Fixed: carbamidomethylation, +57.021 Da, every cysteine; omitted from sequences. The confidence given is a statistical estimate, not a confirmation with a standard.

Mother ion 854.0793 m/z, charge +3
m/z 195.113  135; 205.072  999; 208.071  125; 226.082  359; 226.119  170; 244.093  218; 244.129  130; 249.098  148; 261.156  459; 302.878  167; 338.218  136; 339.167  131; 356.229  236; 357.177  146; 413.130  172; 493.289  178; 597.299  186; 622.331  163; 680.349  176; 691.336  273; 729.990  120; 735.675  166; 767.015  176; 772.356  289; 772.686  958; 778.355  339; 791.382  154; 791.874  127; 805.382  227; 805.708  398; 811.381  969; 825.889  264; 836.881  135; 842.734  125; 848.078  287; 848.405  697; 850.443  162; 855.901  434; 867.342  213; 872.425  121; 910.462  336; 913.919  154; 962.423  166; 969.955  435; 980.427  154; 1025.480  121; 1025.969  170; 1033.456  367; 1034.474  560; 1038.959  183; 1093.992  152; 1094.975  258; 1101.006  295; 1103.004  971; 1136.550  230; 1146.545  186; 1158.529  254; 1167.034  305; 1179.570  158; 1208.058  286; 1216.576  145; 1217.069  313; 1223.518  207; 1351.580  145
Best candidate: KVQHELDEAEERADIAESQVNK and a sodium ion in place of a proton (+21.982 Da), position not fixed by the fragments [90%]
Measured neutral mass: 2559.216 Da
Peaks accounted for: 244.129 y2-NH3 | 261.156 y2 | 338.218 b3-H2O | 356.229 b3 | 493.289 b4 | 622.331 b5 | 691.336 y12++ | 735.675 y19+++ | 778.355 y20+++ | 791.382 y14++ | 811.381 y21+++ | 825.889 b14++ | 848.078 p-H2O+++ | 848.405 p-NH3+++ | 850.443 b7 | 855.901 y15++ | 910.462 y8 | 969.955 y17++ | 1025.480 y9 | 1025.969 y18-NH3++ | 1034.474 y18++ | 1093.992 y19-H2O++ | 1101.006 b19++ | 1103.004 y19++ | 1158.529 y20-NH3++ | 1167.034 y20++ | 1179.570 b10 | 1208.058 y21-NH3++ | 1216.576 y21++ | 1217.069 y21++ iso1

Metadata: Sample organism: Mus musculus. The sample was digested using trypsin. Fragmentation by HCD; spectra measured on Q Exactive.